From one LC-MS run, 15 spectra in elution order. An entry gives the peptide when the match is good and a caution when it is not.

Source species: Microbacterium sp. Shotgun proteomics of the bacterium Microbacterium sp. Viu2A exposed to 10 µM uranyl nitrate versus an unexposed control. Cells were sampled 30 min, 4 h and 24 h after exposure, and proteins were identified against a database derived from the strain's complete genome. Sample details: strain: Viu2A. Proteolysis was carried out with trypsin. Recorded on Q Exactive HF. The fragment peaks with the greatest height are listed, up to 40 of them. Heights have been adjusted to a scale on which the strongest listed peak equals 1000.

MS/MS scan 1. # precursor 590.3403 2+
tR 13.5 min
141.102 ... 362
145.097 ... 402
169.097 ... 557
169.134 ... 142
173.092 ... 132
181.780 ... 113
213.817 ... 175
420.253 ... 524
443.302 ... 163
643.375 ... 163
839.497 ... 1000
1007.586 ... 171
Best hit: ATPAPVEAPAKK 90%
Peak assignments: int. PA-CO at 141.102, a_2 at 145.097, int. PA at 169.097, b_2 at 173.092, y_8^2 at 420.253, y_4 at 443.302, y_6 at 643.375, y_8 at 839.497, y_10 at 1007.586

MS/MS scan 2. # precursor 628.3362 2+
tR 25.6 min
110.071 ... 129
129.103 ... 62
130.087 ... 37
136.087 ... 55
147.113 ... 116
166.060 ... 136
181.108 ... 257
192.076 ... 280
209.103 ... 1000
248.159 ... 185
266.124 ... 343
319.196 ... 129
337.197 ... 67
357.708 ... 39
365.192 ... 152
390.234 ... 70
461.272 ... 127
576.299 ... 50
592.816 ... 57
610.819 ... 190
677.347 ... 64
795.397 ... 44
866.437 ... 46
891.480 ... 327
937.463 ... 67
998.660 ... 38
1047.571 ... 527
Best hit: AHGVTLTDAAATK 99%
Peak assignments: Imm-H at 110.071, y_1-H2O at 129.103, y_1-NH3 at 130.087, y_1 at 147.113, a_2 at 181.108, b_2 at 209.103, y_2 at 248.159, b_3 at 266.124, y_3 at 319.196, a_4 at 337.197, b_4 at 365.192, y_4 at 390.234, y_5 at 461.272, y_6 at 576.299, y_12^2 at 592.816, y_7 at 677.347, b_8 at 795.397, b_9 at 866.437, y_9 at 891.480, b_10 at 937.463, y_11 at 1047.571

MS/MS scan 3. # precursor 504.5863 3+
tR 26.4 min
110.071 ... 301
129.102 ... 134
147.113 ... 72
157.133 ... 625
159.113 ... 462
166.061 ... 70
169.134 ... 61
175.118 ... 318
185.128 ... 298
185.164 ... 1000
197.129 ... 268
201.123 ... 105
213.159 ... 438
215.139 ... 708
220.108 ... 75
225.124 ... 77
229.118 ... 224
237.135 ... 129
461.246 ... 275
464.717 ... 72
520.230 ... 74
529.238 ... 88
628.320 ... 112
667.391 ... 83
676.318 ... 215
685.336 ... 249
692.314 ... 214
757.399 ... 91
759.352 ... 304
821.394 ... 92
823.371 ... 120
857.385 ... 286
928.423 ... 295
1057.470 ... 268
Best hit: IVEIEAGDSHSQAR 99%
Peak assignments: Imm-H at 110.071, y_1 at 175.118, a_2 at 185.164, int. VE-CO at 201.123, b_2 at 213.159, int. VE at 229.118, y_4 at 461.246, y_9^2 at 464.717, y_10-H2O^2 at 520.230, y_10^2 at 529.238, y_6 at 685.336, y_8 at 857.385, y_9 at 928.423, y_10 at 1057.470

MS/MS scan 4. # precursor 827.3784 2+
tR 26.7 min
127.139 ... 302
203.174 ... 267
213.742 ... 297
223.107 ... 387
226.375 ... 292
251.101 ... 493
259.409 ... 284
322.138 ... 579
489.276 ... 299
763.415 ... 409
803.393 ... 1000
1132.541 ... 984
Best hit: SYAAENSQGAADQVSR 90%
Peak assignments: a_2 at 223.107, b_2 at 251.101, b_3 at 322.138, y_4 at 489.276, y_8 at 803.393, y_11 at 1132.541

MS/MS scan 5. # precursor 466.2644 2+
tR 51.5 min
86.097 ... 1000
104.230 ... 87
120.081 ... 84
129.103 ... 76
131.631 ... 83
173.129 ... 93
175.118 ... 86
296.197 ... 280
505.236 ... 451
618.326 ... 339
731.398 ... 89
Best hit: LSLLSGGER 99%
Peak assignments: Imm-L/I at 86.097, a_2 at 173.129, y_1 at 175.118, b_3-H2O at 296.197, y_5 at 505.236, y_6 at 618.326, y_7 at 731.398

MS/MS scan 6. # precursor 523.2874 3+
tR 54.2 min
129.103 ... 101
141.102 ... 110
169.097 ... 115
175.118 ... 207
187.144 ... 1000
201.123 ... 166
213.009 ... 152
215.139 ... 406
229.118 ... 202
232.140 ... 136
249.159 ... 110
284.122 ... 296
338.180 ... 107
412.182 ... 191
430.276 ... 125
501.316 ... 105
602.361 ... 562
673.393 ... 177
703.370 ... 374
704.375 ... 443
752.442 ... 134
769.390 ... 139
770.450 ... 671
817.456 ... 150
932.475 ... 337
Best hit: TLTAPADQPATAVVGR 99%
Peak assignments: int. AP-CO at 141.102, int. AP at 169.097, y_1 at 175.118, a_2 at 187.144, b_2 at 215.139, y_2 at 232.140, int. PAD at 284.122, int. PADQ at 412.182, y_4 at 430.276, y_5 at 501.316, y_6 at 602.361, y_7 at 673.393, y_8-H2O at 752.442, y_8 at 770.450

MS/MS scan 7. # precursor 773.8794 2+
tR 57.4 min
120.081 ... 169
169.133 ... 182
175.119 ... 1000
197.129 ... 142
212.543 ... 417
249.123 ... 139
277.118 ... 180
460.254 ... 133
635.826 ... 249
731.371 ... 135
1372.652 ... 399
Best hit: FEPVLDDDRGIDR 45%; else FEPVIDDDRGLDR 45%
Peak assignments for the leading candidate: Imm-F at 120.081, int. PV-CO at 169.133, y_1 at 175.119, int. PV at 197.129, a_2 at 249.123, b_2 at 277.118, y_4 at 460.254, y_11^2 at 635.826, y_6 at 731.371, b_12 at 1372.652

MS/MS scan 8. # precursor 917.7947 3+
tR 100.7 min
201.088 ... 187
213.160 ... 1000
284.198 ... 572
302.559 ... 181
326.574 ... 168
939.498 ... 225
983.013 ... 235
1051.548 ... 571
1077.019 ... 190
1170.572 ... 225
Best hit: VLAEGEGMSAGLAATAVGDYRDLETVR 60%
Peak assignments: int. AE at 201.088, b_2 at 213.160, b_3 at 284.198, y_18^2 at 939.498, y_19^2 at 983.013, y_8 at 1051.548, y_21^2 at 1077.019

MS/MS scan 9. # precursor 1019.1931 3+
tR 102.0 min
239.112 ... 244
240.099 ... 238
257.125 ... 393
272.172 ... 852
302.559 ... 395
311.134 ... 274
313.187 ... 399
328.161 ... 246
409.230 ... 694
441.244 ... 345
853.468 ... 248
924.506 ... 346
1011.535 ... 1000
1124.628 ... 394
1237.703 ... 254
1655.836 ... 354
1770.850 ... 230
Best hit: LAQQAQGAVAAYLDGETMLLSATSAGKHPR 90%
Peak assignments: int. QQ at 257.125, y_2 at 272.172, b_3 at 313.187, int. AQQ at 328.161, y_3 at 409.230, b_4 at 441.244, y_8 at 853.468, y_9 at 924.506, y_10 at 1011.535, y_11 at 1124.628, y_12 at 1237.703, y_16 at 1655.836, y_17 at 1770.850

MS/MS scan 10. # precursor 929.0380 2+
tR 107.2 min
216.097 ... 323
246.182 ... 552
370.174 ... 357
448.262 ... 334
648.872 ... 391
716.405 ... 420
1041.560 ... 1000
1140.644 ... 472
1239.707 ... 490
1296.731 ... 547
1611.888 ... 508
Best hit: RPISVYPDLVVGLAMVK 90%
Peak assignments: y_2 at 246.182, y_4 at 448.262, b_12^2 at 648.872, b_6 at 716.405, b_9 at 1041.560, b_10 at 1140.644, b_11 at 1239.707, b_12 at 1296.731, b_15 at 1611.888

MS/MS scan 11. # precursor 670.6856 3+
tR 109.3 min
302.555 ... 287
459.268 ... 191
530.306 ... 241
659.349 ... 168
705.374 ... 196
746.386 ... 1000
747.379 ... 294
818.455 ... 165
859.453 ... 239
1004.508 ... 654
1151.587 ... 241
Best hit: YRGAVTGLADFLSEAGLNR 90%
Peak assignments: y_4 at 459.268, y_5 at 530.306, y_6 at 659.349, b_7 at 705.374, y_7 at 746.386, b_8 at 818.455, y_8 at 859.453, b_10 at 1004.508, b_11 at 1151.587

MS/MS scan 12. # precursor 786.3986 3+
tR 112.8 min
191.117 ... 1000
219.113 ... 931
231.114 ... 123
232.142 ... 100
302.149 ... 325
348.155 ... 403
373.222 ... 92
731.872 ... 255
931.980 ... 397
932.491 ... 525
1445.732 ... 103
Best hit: AFEFPGFVPAYIRPQFEEGR 90%
Peak assignments: a_2 at 191.117, b_2 at 219.113, y_2 at 232.142, int. FPG at 302.149, b_3 at 348.155, y_12^2 at 731.872, y_16^2 at 931.980

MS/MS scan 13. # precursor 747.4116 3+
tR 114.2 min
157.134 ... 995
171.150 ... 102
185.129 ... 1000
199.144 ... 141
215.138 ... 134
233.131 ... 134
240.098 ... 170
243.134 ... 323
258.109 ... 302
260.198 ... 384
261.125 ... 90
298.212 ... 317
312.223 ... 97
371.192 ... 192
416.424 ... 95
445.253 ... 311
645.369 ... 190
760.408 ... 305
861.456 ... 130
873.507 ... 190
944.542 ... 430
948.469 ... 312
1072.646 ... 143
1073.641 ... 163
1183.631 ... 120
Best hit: ALIEQLDADAQKALEANSVLK 90%
Peak assignments: a_2 at 157.134, b_2 at 185.129, y_4-NH3^2 at 215.138, int. EQ-H2O at 240.098, int. IE at 243.134, int. EQ at 258.109, y_2 at 260.198, b_3 at 298.212, int. IEQ at 371.192, y_8 at 873.507, y_9 at 944.542, y_10 at 1072.646, y_10 iso1 at 1073.641

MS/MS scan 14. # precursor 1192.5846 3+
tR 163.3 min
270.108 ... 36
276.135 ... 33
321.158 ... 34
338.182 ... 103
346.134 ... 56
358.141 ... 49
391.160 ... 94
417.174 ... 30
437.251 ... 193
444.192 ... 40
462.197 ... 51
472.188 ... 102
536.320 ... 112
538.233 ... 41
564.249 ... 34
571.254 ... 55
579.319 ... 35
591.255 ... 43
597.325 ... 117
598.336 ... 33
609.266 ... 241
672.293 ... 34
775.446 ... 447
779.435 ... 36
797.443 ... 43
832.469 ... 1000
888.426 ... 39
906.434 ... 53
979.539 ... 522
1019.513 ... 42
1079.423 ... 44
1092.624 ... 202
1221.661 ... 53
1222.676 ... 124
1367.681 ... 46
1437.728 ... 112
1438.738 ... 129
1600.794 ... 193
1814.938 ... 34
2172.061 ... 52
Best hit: DGAFFAPTVLADVTPEMNVYSEELFGPAAVVYR 90%
Peak assignments: int. GAF at 276.135, y_2-NH3 at 321.158, y_2 at 338.182, int. PEM at 358.141, b_4 at 391.160, y_3 at 437.251, int. PEMN at 472.188, y_4 at 536.320, b_5 at 538.233, int. PEMNV at 571.254, b_6-H2O at 591.255, int. PTVLAD at 597.325, b_6 at 609.266, y_7 at 775.446, y_8 at 832.469, b_9-H2O at 888.426, b_9 at 906.434, y_9 at 979.539, b_10 at 1019.513, y_10 at 1092.624, y_11 at 1221.661, y_13 at 1437.728, y_13 iso1 at 1438.738, y_14 at 1600.794

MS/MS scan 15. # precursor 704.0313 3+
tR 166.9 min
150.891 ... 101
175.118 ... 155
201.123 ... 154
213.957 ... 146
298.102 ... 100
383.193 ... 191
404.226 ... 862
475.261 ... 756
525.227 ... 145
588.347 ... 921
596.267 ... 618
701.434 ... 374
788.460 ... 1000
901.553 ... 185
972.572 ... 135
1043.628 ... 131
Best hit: [Gln->pyro-Glu]-QADLNANDIEAAISIIAGTAR 99%
Peak assignments: y_1 at 175.118, int. IS at 201.123, b_3 at 298.102, y_4 at 404.226, y_5 at 475.261, b_5 at 525.227, y_6 at 588.347, b_6 at 596.267, y_7 at 701.434, y_8 at 788.460, y_9 at 901.553, y_10 at 972.572, y_11 at 1043.628